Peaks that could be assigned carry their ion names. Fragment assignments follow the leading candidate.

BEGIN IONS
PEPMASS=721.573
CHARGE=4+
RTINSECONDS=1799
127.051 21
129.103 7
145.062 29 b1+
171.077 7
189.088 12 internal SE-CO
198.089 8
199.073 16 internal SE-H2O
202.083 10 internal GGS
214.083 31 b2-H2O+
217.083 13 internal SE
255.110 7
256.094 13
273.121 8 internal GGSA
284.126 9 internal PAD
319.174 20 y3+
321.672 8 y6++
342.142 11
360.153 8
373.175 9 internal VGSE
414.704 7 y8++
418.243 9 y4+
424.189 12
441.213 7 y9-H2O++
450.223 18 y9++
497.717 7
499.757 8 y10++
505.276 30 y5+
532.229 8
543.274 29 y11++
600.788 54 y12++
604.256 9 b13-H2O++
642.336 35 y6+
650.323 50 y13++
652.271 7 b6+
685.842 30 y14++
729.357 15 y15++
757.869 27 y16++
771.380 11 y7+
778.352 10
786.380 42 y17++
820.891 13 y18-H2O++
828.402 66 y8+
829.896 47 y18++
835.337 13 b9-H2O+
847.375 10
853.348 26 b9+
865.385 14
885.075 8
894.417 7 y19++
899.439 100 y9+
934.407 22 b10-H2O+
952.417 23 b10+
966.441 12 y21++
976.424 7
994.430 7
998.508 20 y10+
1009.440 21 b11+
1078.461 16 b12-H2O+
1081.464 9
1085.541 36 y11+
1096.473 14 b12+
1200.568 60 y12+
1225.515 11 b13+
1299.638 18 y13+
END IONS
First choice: (carb)-TSPADHGGSVGSESGGSAVDSVAGEHSVSGR (55%)

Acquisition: Digestion enzyme: trypsin. Instrument: Orbitrap Exploris 480 (fragmentation by HCD).